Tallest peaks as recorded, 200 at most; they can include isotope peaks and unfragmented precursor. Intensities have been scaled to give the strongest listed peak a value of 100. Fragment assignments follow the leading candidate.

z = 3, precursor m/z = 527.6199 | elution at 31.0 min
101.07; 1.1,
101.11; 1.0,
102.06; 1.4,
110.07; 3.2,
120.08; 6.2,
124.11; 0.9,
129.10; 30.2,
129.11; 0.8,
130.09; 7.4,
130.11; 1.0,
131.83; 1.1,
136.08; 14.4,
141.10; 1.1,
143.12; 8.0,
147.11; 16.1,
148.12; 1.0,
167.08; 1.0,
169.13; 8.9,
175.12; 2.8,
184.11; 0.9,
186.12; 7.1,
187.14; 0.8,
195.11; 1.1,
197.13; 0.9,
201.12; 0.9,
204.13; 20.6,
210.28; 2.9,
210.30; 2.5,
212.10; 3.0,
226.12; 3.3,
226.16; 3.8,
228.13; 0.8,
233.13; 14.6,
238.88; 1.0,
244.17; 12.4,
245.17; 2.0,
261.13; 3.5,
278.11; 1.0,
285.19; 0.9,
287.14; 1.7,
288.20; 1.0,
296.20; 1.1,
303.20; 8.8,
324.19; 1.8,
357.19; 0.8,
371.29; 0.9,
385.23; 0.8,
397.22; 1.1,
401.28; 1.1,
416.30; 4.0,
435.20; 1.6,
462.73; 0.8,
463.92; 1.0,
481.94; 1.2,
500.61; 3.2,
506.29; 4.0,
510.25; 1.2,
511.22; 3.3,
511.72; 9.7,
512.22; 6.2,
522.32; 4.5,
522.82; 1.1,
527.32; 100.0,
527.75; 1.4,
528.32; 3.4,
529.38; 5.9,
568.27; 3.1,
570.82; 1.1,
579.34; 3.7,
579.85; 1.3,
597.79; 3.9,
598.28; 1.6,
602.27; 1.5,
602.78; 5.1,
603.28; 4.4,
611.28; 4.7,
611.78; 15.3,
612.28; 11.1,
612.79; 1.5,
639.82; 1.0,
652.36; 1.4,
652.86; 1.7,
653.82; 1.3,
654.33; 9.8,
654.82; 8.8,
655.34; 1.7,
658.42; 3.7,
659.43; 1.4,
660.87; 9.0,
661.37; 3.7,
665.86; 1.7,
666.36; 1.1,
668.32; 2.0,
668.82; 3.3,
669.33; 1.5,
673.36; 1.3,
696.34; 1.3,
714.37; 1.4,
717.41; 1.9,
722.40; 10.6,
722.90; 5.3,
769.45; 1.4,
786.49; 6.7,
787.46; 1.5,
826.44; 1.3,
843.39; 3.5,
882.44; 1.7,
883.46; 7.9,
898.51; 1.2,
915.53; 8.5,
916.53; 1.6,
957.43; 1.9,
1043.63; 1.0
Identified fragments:
y1 +K: 147.11
y3 +LR: 416.30
y4 +L: 529.38
y5 +E: 658.42
y6 +Q: 786.49
y7 +E: 915.53
y8 +K: 1043.63
y8^2: 522.32
y9^2 +N: 579.34
y10^2 +Y: 660.87
y11^2 +L: 717.41
b2 +M(+15.99)L: 261.13
b10^2: 639.82
y1-H2O: 129.10
y1-NH3: 130.09
y6-NH3: 769.45
y6-NH3^2: 385.23
y7-NH3: 898.51
y9-NH3^2: 570.82
y10-NH3^2: 652.36
b2-CH4SO: 197.13
a2: 233.13
precursor-CH4SO^3: 506.29
imm(Q): 101.07
imm(K): 101.11
imm(E): 102.06
imm(Y): 136.08
y1-H2O 13C: 130.11
y1 13C: 148.12
y8^2 13C: 522.82
y9^2 13C: 579.85
y10-NH3^2 13C: 652.86
y5 13C: 659.43
y10^2 13C: 661.37
y7 13C: 916.53
First choice: M(+15.99)LYNKEQELLRK, 99%
Mods: oxidation on M1
Molecular formula: C69H117N19O21S
Calculated monoisotopic mass: 1579.8392 Da
Bond coverage: 11 of 11
Protein match: Acyl-CoA dehydrogenase, short-chain specific (acdB, Q188I5)
Position in protein: 1-12
Measured neutral mass: 1579.838 Da
Residues the ladder does not order: none

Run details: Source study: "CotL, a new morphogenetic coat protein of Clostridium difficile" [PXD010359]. The sample under study is from Clostridioides difficile 630. The sample: strain: 630; material: spores; extract: total spore proteins, urea 8 M. The peptides come from proteins digested with trypsin. Run on Q Exactive HF, fragmented with HCD.